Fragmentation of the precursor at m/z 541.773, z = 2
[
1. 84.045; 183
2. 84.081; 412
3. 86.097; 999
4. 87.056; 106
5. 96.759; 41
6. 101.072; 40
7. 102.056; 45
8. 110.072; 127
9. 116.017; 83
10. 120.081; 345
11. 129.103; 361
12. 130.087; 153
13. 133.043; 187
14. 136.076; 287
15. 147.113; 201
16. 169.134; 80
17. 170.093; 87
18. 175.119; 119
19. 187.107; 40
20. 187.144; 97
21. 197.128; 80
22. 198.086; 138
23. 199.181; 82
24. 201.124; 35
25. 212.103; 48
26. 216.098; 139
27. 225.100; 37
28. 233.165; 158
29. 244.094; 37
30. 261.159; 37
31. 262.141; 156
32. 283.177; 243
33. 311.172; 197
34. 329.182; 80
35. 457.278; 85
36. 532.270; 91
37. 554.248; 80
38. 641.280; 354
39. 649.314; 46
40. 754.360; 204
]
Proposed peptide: GGTLISYEDK - very high
Formula: C47H75N11O18
Calculated mass: 1081.5292 Da
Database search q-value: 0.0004
Explained peaks:
[
1. 84.045; 183 <Imm-E-H2O>
2. 84.081; 412 <Imm-K-NH3>
3. 86.097; 999 <Imm-L/I>
4. 87.056; 106 <a2>
5. 96.759; 41 <unknown>
6. 101.072; 40 <unknown>
7. 102.056; 45 <Imm-E>
8. 110.072; 127 <unknown>
9. 116.017; 83 <unknown>
10. 120.081; 345 <unknown>
11. 129.103; 361 <y1-H2O>
12. 130.087; 153 <y1-NH3>
13. 133.043; 187 <unknown>
14. 136.076; 287 <Imm-Y>
15. 147.113; 201 <y1>
16. 169.134; 80 <unknown>
17. 170.093; 87 <unknown>
18. 175.119; 119 <unknown>
19. 187.107; 40 <unknown>
20. 187.144; 97 <unknown>
21. 197.128; 80 <unknown>
22. 198.086; 138 <b3-H2O>
23. 199.181; 82 <unknown>
24. 201.124; 35 <int IS>
25. 212.103; 48 <unknown>
26. 216.098; 139 <b3>
27. 225.100; 37 <unknown>
28. 233.165; 158 <unknown>
29. 244.094; 37 <unknown>
30. 261.159; 37 <unknown>
31. 262.141; 156 <y2>
32. 283.177; 243 <unknown>
33. 311.172; 197 <b4-H2O>
34. 329.182; 80 <b4>
35. 457.278; 85 <unknown>
36. 532.270; 91 <unknown>
37. 554.248; 80 <y4>
38. 641.280; 354 <y5>
39. 649.314; 46 <unknown>
40. 754.360; 204 <y6>
]

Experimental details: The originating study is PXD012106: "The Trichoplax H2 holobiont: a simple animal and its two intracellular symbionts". The sample was prepared from Trichoplax sp. H2. Enzymatic digestion was performed using trypsin. For these measurements the instrument was Q Exactive and fragmentation was done by HCD.